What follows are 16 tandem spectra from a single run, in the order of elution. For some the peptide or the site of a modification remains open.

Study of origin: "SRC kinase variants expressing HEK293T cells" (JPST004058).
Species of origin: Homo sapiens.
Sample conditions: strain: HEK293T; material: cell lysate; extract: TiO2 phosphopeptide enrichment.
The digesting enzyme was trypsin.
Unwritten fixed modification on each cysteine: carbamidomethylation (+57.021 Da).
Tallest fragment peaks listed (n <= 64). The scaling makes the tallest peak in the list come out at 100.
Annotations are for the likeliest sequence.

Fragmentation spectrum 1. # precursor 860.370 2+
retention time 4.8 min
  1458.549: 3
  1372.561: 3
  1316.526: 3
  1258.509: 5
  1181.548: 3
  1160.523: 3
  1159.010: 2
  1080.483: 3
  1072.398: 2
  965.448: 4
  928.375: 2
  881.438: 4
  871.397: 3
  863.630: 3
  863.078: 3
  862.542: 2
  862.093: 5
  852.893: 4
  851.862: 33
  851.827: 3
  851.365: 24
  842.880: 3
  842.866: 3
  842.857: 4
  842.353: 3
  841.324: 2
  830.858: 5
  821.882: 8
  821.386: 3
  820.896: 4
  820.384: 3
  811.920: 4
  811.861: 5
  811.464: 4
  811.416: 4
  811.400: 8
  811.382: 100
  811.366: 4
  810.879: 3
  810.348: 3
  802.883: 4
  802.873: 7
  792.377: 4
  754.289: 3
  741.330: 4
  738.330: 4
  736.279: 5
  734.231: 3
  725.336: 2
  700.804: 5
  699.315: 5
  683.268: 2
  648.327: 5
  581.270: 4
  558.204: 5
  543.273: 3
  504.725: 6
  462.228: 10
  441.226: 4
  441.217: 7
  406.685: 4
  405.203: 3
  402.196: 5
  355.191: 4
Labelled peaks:
405.203 y5
441.217 b4-H3PO4
462.228 y6
648.327 y8
736.279 b7-H2O
738.330 b18-H3PO4²⁺
754.289 b7
792.377 y10
811.382 precursor-H3PO4²⁺
841.324 b8
851.365 precursor-H2O²⁺
851.862 precursor-NH3²⁺
1072.398 b11
1080.483 y14
1160.523 b13-H3PO4
1181.548 y15
1258.509 b13
1372.561 b15
Proposed peptide: RTNS[+79.9663]TGGSSGSSVGGGSGK (75%); or RT[+79.9663]NSTGGSSGSSVGGGSGK (20%)
The doubt is over which residue is modified.
Protein's organism: Homo sapiens | Measured neutral mass: 1718.725 Da

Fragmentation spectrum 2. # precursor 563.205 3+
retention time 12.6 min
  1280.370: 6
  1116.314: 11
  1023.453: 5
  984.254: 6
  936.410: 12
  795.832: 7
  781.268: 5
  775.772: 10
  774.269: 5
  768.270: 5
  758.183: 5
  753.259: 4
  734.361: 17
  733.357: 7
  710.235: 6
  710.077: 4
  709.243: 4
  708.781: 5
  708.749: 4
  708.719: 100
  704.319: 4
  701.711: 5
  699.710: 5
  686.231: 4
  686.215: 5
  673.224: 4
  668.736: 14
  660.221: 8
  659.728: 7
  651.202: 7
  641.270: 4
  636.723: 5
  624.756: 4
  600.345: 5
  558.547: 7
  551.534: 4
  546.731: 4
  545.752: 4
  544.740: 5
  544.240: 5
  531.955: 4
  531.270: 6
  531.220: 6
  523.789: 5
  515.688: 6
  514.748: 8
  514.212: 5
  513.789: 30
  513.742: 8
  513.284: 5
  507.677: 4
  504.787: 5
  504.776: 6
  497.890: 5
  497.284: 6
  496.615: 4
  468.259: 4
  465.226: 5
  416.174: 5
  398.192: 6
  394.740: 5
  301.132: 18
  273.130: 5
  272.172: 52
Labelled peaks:
272.172 y2
273.130 a2
301.132 b2
636.723 y8²⁺
651.202 b8²⁺
699.710 b9-H2O²⁺
708.719 b9²⁺
775.772 y10²⁺
Proposed peptide: HYDQDY[+79.9663]Y[+79.9663]RDPR (95%)
Formula: C67H92N20O28P2 | Calculated mass: 1686.5865 Da | Share of listed intensity explained: 36% | Bond coverage: 5 of 10 | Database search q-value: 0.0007 | Protein's organism: Homo sapiens | Measured neutral mass: 1686.593 Da | Order not shown by the fragments: Q4-R8, P10-R11

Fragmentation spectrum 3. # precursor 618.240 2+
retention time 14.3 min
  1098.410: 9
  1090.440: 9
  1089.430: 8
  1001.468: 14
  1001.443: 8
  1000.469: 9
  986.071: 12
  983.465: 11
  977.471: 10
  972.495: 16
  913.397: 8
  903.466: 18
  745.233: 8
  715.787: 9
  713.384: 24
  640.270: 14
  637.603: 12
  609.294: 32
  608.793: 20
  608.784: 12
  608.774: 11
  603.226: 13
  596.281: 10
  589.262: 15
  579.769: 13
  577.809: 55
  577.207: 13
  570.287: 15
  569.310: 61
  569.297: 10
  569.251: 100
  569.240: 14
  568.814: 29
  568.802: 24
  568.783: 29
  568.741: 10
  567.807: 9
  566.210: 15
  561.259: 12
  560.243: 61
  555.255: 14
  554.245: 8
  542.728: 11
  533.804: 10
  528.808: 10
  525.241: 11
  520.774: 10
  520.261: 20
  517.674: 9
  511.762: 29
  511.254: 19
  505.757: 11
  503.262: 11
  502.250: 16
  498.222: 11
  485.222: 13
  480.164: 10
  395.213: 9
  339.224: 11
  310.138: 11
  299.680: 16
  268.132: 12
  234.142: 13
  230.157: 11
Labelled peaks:
498.222 b5
569.251 precursor-H3PO4²⁺
640.270 y6-H3PO4
913.397 y9-H3PO4
1098.410 y10
Proposed peptide: HSSSVS[+79.9663]LSS[+79.9663]GK (25%); or HSSSVSLS[+79.9663]S[+79.9663]GK (25%); or HSSSVS[+79.9663]LS[+79.9663]SGK (20%)
The doubt is over which residue is modified.
Measured neutral mass: 1234.465 Da

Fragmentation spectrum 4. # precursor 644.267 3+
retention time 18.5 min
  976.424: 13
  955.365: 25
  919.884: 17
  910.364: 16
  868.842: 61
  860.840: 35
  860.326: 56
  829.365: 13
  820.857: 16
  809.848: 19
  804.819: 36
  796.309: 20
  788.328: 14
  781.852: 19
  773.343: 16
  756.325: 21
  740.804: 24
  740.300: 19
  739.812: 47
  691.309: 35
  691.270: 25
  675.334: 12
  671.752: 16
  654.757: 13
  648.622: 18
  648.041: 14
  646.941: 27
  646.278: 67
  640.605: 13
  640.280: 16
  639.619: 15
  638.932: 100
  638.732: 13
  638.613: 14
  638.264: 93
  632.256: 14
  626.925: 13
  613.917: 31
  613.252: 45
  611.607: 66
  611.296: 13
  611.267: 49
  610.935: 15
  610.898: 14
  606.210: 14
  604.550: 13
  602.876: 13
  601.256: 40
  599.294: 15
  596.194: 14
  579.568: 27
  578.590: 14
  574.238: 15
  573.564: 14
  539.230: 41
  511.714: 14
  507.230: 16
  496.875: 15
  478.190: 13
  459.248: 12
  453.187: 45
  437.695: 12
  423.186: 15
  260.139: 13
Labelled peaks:
453.187 b3
478.190 y7²⁺
611.607 precursor-H3PO4³⁺
638.264 precursor-H2O³⁺
955.365 y7
976.424 b9
Proposed peptide: EWHGPPSQGPSY[+79.9663]HDTR (50%); or EWHGPPSQGPS[+79.9663]YHDTR (5%)
The doubt is over which residue is modified.
Measured neutral mass: 1929.779 Da

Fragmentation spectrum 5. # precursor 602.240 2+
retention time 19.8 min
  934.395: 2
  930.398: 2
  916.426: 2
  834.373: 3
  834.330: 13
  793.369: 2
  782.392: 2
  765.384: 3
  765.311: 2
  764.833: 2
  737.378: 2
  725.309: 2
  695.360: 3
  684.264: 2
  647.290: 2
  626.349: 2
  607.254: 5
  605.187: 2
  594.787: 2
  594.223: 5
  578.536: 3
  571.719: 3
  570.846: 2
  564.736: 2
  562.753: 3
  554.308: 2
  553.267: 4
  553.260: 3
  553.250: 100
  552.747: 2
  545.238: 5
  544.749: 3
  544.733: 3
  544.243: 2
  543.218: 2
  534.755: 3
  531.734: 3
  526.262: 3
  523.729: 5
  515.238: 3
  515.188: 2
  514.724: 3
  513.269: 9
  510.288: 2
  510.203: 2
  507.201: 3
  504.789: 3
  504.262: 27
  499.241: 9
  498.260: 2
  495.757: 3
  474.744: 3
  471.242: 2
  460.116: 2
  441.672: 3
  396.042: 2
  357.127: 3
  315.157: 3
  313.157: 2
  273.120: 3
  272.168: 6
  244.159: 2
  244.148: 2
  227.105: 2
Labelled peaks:
272.168 y2
313.157 b3-H3PO4
499.241 b4-H3PO4
510.203 y4
515.188 b8²⁺
553.250 precursor-H3PO4²⁺
607.254 y5
695.360 y6-H3PO4
765.311 b6
782.392 y7-H3PO4
834.330 b7-H3PO4
Proposed peptide: S[+79.9663]RSWPAS[+79.9663]PR (90%); or SRS[+79.9663]WPAS[+79.9663]PR (10%)
The doubt is over which residue is modified.
Formula: C45H72N16O19P2 | Calculated mass: 1202.4635 Da | Share of listed intensity explained: 47% | Bond coverage: 5 of 8 | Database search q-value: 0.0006 | Protein's organism: Homo sapiens | Measured neutral mass: 1202.465 Da | Order not shown by the fragments: S1-W4

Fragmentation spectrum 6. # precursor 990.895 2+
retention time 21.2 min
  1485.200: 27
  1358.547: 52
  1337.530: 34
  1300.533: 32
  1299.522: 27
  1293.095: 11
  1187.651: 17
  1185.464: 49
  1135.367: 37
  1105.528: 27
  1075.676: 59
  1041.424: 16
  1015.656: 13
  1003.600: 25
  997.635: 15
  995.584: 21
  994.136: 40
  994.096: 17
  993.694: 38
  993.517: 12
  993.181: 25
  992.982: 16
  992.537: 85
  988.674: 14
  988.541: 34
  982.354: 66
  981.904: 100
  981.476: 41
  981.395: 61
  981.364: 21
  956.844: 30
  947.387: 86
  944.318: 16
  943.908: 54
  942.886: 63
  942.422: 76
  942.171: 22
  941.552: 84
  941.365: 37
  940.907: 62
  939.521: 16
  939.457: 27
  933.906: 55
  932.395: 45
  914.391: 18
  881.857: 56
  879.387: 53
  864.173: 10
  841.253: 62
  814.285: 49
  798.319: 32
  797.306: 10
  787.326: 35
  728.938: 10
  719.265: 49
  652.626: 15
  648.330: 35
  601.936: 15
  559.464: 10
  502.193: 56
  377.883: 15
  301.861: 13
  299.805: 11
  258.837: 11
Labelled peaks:
797.306 b7
941.365 b9
981.904 precursor-H2O²⁺
1299.522 y11
1300.533 y11 iso1
Proposed peptide: TTKS[+79.9663]PSDSGYSY[+79.9663]ETIGK (20%); or TTKS[+79.9663]PSDSGY[+79.9663]SYETIGK (10%); or T[+79.9663]TKSPSDSGYSY[+79.9663]ETIGK (10%); or T[+79.9663]TKSPSDSGY[+79.9663]SYETIGK (5%)
The doubt is over which residue is modified.
Measured neutral mass: 1979.775 Da

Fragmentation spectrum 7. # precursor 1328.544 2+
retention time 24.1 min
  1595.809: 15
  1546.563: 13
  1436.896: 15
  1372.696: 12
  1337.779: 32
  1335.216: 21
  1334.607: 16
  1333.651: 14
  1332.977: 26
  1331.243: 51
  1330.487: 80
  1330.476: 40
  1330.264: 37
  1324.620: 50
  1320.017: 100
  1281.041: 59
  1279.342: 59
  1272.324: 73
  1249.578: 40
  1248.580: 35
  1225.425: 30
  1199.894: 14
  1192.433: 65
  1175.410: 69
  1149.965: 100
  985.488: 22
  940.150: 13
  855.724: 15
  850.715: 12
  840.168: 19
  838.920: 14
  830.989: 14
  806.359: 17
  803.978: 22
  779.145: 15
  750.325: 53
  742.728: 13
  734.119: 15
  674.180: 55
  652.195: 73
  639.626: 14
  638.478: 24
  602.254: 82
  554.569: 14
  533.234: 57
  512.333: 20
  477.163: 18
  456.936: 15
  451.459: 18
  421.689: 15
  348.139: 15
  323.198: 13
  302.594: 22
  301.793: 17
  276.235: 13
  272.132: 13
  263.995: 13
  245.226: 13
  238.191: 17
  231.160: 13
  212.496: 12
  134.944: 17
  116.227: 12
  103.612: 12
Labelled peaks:
533.234 b5
602.254 b6-H2O
750.325 y6
1175.410 b11-NH3
1192.433 b11
1248.580 y11
1249.578 y11 iso1
1320.017 precursor-NH3²⁺
Proposed peptide: GPNYTSGY[+79.9663]GTNSELSNPSETESER (30%); or GPNY[+79.9663]TSGYGTNSELSNPSETESER (5%); or GPNYTS[+79.9663]GYGTNSELSNPSETESER (5%)
The doubt is over which residue is modified.
Measured neutral mass: 2655.073 Da

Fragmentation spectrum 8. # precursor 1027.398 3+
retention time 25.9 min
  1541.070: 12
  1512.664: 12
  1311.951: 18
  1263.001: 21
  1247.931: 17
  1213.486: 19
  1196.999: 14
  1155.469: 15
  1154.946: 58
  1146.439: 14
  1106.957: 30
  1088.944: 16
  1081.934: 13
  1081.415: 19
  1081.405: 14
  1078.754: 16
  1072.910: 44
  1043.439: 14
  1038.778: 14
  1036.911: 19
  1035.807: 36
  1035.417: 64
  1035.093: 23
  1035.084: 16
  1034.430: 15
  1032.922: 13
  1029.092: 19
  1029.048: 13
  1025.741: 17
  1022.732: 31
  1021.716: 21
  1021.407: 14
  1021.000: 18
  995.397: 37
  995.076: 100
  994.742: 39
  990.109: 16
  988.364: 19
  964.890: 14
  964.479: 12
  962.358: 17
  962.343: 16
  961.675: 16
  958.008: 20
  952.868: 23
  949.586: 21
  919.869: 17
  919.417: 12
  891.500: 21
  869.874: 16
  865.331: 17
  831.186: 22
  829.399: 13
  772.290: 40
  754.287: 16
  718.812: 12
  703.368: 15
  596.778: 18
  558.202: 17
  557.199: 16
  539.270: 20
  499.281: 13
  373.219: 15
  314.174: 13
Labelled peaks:
314.174 b3
499.281 y5
557.199 b4
754.287 b6-H2O
772.290 b6
952.868 y17²⁺
994.742 precursor-H3PO4³⁺
995.076 precursor-H3PO4³⁺ iso1
1021.716 precursor-NH3³⁺
1072.910 y19-NH3²⁺
1081.415 y19²⁺
1146.439 y20-NH3²⁺
1154.946 y20²⁺
1247.931 b20²⁺
Proposed peptide: VVDY[+79.9663]SQFQESDDADEDY[+79.9663]GRDSGPPTK (60%); or VVDY[+79.9663]SQFQES[+79.9663]DDADEDYGRDSGPPTK (25%)
The doubt is over which residue is modified.
Protein's organism: Homo sapiens | Measured neutral mass: 3079.172 Da

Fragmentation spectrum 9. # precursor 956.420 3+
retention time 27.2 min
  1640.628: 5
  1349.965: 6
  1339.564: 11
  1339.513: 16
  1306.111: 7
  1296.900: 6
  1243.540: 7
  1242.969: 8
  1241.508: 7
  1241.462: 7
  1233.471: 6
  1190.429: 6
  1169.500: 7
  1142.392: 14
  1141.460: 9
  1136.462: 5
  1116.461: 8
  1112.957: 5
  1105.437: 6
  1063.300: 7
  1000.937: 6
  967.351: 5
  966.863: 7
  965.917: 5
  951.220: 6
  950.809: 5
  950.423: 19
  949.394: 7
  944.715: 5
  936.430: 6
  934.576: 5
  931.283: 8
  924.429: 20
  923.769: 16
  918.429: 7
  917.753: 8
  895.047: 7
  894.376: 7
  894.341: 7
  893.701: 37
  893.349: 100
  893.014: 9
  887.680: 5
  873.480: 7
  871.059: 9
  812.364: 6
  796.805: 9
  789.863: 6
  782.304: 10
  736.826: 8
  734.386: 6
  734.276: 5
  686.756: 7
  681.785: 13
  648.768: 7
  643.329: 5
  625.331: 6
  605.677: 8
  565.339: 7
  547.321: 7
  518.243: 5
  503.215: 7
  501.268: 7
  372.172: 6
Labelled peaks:
625.331 b6-H2O
643.329 b6
789.863 y13²⁺
923.769 precursor-H3PO4³⁺
936.430 b9-H3PO4
950.423 precursor-H2O³⁺
965.917 b18²⁺
1000.937 y17²⁺
1112.957 y19²⁺
1169.500 y20²⁺
1233.471 b22-NH3²⁺
Proposed peptide: EEASLLSHS[+79.9663]PGTSNQSQPCS[+79.9663]PKPIR (40%); or EEASLLSHS[+79.9663]PGTSNQS[+79.9663]QPCSPKPIR (20%); or EEASLLSHS[+79.9663]PGTS[+79.9663]NQSQPCSPKPIR (10%); or EEASLLS[+79.9663]HSPGTSNQSQPCS[+79.9663]PKPIR (5%)
The doubt is over which residue is modified.
Measured neutral mass: 2866.238 Da

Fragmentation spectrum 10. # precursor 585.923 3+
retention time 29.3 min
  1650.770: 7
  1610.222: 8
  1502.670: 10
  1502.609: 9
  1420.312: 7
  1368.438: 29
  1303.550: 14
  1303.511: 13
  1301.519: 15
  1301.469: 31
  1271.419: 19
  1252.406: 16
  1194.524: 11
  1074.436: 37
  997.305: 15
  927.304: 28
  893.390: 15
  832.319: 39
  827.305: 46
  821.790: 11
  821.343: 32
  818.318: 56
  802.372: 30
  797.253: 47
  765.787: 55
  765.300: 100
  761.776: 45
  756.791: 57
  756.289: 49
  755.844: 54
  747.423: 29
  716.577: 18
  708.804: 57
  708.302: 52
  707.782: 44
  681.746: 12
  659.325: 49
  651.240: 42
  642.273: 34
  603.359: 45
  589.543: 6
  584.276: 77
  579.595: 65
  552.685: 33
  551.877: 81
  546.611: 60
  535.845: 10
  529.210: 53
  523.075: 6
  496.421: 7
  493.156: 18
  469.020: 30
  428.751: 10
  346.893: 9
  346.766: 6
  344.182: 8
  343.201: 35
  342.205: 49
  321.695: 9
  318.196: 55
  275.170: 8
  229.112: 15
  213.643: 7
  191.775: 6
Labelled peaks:
342.205 b3
529.210 y9²⁺
584.276 y6
651.240 y11²⁺
707.782 y12²⁺
756.289 y13-H2O²⁺
756.791 y13-NH3²⁺
765.300 y13²⁺
827.305 y7
1301.469 y11
Proposed peptide: LLDIDETEY[+79.9663]HADGGK (90%)
Formula: C72H111N18O31P | Calculated mass: 1754.7400 Da | Share of listed intensity explained: 28% | Bond coverage: 6 of 14 | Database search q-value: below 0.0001 | Protein's organism: Homo sapiens | Measured neutral mass: 1754.747 Da | Order not shown by the fragments: D5-E6, T7-E8, H10-K15

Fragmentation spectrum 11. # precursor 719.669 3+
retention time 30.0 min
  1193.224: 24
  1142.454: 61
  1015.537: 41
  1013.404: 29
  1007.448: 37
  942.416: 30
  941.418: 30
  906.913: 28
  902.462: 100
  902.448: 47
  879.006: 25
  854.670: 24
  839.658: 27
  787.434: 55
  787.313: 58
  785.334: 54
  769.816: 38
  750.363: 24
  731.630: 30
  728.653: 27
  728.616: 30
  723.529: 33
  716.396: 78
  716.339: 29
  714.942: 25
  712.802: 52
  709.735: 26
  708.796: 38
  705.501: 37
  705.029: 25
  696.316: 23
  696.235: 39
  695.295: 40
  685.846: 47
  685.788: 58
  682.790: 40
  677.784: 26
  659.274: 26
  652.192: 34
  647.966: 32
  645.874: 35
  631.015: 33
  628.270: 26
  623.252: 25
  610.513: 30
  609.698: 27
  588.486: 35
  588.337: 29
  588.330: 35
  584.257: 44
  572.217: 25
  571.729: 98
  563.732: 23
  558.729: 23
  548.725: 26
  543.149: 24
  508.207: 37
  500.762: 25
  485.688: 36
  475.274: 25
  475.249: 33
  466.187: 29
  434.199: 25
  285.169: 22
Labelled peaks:
475.249 y4
571.729 b9²⁺
584.257 internal PEEID
588.337 y5
628.270 b10²⁺
685.788 b11²⁺
685.846 y12²⁺
712.802 b12-NH3²⁺
716.396 y6
785.334 b13²⁺
787.313 b6
787.434 y7
902.462 y8
941.418 b16²⁺
1013.404 b8
1015.537 y9
1142.454 b9
Proposed peptide: ARQY[+79.9663]TSPEEIDAQLQAEK (99%)
Formula: C88H142N25O36P | Calculated mass: 2155.9787 Da | Share of listed intensity explained: 39% | Bond coverage: 9 of 17 | Protein's organism: Homo sapiens | Measured neutral mass: 2155.985 Da | Order not shown by the fragments: A1-S6, P7-E8, Q15-A16, E17-K18

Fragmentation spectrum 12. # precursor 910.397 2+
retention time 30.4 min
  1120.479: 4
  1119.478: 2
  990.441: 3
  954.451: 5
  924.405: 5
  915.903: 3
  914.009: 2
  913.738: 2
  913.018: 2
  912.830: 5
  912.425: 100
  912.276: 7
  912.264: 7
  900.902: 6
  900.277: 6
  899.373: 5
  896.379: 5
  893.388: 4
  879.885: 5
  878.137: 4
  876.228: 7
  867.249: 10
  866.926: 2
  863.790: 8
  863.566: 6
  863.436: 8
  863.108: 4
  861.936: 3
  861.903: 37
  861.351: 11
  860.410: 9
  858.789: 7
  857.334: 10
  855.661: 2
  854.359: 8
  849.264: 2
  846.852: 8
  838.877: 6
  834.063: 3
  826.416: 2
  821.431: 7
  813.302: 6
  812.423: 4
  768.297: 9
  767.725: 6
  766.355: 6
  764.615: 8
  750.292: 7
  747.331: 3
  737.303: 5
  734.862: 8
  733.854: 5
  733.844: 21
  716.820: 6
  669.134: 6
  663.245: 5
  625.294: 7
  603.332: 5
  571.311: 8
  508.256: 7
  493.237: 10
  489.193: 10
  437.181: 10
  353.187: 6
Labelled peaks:
353.187 b4-H3PO4
603.332 y5
733.844 y13²⁺
750.292 b7-H2O
768.297 b7
826.416 y8-H3PO4
896.379 b8
924.405 y8
1119.478 b11-H3PO4
Proposed peptide: TAT[+79.9663]PPGYKPGS[+79.9663]PPSFR (35%); or TATPPGY[+79.9663]KPGS[+79.9663]PPSFR (30%); or T[+79.9663]ATPPGYKPGS[+79.9663]PPSFR (20%)
The doubt is over which residue is modified.
Protein's organism: Homo sapiens | Measured neutral mass: 1818.779 Da

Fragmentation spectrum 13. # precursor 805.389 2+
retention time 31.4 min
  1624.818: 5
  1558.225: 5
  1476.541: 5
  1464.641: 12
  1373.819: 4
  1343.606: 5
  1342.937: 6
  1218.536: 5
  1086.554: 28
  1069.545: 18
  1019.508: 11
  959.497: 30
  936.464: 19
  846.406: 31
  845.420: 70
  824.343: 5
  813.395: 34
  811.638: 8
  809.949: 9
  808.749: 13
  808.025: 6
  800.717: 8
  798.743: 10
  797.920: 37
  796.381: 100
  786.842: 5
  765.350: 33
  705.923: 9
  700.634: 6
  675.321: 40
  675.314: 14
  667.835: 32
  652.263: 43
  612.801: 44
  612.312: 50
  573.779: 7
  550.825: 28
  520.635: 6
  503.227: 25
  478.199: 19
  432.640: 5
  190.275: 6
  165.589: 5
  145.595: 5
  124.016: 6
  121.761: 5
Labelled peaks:
503.227 y3
612.312 y10²⁺
652.263 b5
667.835 y11-NH3²⁺
675.314 y5
765.350 b6
796.381 precursor-H2O²⁺
845.420 y7
1069.545 y9-NH3
1086.554 y9
Proposed peptide: EEQHQLAVTAY[+79.9663]LK (99%)
Formula: C68H109N18O25P | Calculated mass: 1608.7549 Da | Share of listed intensity explained: 47% | Bond coverage: 6 of 12 | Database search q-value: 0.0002 | Protein's organism: Homo sapiens | Measured neutral mass: 1608.763 Da | Order not shown by the fragments: E1-Q3, A7-V8, T9-A10, Y11-K13

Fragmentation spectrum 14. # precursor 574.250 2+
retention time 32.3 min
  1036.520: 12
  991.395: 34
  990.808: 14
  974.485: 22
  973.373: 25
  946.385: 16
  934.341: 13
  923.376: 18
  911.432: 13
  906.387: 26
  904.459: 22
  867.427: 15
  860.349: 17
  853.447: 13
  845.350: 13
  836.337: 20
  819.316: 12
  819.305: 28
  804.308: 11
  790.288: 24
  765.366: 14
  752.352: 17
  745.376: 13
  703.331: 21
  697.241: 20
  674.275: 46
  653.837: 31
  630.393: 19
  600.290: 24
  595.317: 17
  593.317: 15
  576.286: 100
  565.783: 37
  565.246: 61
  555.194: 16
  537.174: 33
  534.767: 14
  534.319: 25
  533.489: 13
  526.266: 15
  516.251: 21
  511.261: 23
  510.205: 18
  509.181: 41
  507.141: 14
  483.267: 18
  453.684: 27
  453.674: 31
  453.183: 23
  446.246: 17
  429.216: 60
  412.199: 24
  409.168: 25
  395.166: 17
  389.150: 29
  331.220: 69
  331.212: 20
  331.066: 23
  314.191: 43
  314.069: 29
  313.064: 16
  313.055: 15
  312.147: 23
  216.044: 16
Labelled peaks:
216.044 Y(ph) immonium
314.191 y2-NH3
331.220 y2
429.216 y3-NH3
446.246 y3
453.183 y6-H2O²⁺
453.684 y6-NH3²⁺
537.174 b4-H2O
555.194 b4
565.246 precursor-H2O²⁺
576.286 y4-NH3
593.317 y4
819.316 y5-NH3
836.337 y5
923.376 y6
973.373 b7
Proposed peptide: [-17.0265]-QLSY[+79.9663]FDRR (99%)
Formula: C48H71N14O17P | Calculated mass: 1146.4859 Da | Share of listed intensity explained: 36% | Bond coverage: 6 of 7 | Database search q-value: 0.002 | Protein's organism: Homo sapiens | Measured neutral mass: 1146.485 Da | Order not shown by the fragments: Q1-L2

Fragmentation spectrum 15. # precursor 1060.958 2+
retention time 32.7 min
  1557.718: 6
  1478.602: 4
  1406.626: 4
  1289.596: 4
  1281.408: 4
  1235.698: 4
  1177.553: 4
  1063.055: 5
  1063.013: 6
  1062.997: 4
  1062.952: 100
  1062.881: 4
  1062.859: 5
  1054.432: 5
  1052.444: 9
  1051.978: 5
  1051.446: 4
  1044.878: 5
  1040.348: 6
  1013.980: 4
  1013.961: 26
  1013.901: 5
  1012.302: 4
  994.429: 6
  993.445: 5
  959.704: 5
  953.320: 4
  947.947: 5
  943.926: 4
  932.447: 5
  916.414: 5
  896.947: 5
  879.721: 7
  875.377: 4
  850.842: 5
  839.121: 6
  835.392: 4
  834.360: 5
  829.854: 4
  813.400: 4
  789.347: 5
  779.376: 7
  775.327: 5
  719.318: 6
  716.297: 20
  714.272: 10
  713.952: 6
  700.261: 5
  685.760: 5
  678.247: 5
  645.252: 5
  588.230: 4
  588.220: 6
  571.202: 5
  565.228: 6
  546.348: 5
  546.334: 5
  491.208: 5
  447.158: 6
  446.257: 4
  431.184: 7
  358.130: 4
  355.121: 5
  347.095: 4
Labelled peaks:
447.158 y3
565.228 b5
645.252 b6-NH3
716.297 y6
916.414 y8
943.926 y18²⁺
1051.978 precursor-H2O²⁺
1052.444 precursor-NH3²⁺
Proposed peptide: SFENSPGDLGNSSLPTAGY[+79.9663]K (70%); or SFENSPGDLGNSSLPT[+79.9663]AGYK (20%)
The doubt is over which residue is modified.
Protein's organism: Homo sapiens | Measured neutral mass: 2119.901 Da

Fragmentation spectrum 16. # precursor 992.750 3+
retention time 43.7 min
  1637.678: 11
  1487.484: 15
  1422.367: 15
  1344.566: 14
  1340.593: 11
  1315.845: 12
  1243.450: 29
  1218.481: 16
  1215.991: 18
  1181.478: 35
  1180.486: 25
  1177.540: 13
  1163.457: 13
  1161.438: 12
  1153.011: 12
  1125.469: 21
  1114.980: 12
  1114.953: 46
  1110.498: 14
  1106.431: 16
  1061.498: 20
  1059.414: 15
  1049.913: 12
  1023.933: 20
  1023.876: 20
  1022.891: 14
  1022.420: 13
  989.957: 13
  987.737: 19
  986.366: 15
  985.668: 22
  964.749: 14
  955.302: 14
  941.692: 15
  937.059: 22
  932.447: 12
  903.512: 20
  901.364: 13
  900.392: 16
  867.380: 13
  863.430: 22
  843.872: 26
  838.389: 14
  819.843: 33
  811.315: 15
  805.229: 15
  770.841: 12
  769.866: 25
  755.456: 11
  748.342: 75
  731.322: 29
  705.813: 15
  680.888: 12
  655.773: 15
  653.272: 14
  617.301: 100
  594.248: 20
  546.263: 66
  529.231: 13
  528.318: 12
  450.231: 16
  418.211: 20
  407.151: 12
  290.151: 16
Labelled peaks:
290.151 y2
418.211 y3
450.231 b4-H2O
529.231 y4-NH3
546.263 y4
617.301 y5
731.322 y6-NH3
748.342 y6
932.447 y8
1061.498 y9
1125.469 y19²⁺
Proposed peptide: QEPLGSDSEGVNCLAY[+79.9663]DEAIMAQQDR (40%); or QEPLGSDS[+79.9663]EGVNCLAYDEAIMAQQDR (25%); or QEPLGS[+79.9663]DSEGVNCLAYDEAIMAQQDR (20%)
The doubt is over which residue is modified.
Protein's organism: Homo sapiens | Measured neutral mass: 2975.228 Da